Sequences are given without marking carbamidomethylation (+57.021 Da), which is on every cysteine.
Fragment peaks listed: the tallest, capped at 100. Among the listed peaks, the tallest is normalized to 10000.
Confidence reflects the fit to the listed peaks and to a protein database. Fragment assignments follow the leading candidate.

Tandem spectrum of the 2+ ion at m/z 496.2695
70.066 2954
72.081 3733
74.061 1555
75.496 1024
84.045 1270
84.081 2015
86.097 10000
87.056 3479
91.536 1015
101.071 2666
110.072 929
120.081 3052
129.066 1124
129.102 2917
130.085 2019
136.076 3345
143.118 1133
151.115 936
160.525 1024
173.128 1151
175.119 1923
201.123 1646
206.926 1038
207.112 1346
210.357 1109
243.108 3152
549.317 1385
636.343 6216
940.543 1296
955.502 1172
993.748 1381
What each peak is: 175.119 -> y1+, 549.317 -> y4+, 636.343 -> y5+, 129.066 -> b2+, 243.108 -> b3+, 101.071 -> a2+, 173.128 -> LS-CO internal, 201.123 -> LS internal, 72.081 -> V immonium, 84.045 -> Q-NH3 immonium, 86.097 -> L/I immonium, 87.056 -> N immonium, 120.081 -> F immonium
Interpretation: GANLSQVFR, probability 0.99
PTMs: none; Theoretical neutral mass: 990.5247 Da; Matched intensity: 59%; Cleavages seen: 5 of 8; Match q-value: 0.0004; Protein match: RagB/SusD domain protein (Fjoh_4094, A5FCG9); Residues: 142-150

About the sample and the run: Sample species: Flavobacterium johnsoniae. The sample: strain: CJ1827 (streptomycin-resistant derivative of ATCC 17061); material: cell lysate; medium: Casitone Yeast Extract (CYE); extract: anti-GFP co-immunoprecipitation after DSSO cross-linking. The protein sample was treated with trypsin for digestion. Data were collected on Q Exactive Plus. Note that fragments of known charge are reported as if singly charged.